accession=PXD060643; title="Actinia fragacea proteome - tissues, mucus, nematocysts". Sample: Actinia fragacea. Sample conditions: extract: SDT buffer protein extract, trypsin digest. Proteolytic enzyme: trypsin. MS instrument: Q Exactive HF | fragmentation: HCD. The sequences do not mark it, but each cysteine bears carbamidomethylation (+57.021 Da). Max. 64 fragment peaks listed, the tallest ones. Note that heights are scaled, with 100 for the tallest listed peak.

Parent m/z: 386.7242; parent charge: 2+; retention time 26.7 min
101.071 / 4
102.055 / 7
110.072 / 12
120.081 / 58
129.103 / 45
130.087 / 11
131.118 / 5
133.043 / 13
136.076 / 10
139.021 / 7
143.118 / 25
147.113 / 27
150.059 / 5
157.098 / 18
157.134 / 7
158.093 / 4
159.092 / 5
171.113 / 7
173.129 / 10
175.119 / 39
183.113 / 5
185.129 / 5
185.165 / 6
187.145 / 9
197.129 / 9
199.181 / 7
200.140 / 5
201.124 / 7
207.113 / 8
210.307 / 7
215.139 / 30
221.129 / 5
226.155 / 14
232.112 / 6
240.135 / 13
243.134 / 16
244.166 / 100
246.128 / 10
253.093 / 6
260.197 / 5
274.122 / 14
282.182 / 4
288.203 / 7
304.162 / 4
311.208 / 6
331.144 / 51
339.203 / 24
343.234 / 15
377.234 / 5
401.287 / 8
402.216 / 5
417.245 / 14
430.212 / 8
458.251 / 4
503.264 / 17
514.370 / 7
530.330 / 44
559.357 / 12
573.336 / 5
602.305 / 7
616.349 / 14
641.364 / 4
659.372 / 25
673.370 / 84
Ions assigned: a2 = 129.103, y1-NH3 = 130.087, immonium C(cam) = 133.043, y1 = 147.113, b2 = 157.098, y2-H2O = 226.155, y2 = 244.166, internal GLC = 331.144, y3 = 343.234, a4 = 402.216, b4 = 430.212, y4 = 503.264, y5 = 616.349, y6 = 673.370
Putative peptide: VGLCVPK (99%)
Modified residues: only the fixed ones
Calculated monoisotopic mass: 771.4313 Da
Intensity explained: 43%
Bonds covered: 6 of 6
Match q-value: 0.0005
Source protein: Nose resistant to fluoxetine protein 6-like isoform X2 (LOC116292482, A0A6P8HSQ2)
Precursor neutral mass: 771.434 Da
Residues whose order the peaks leave open: none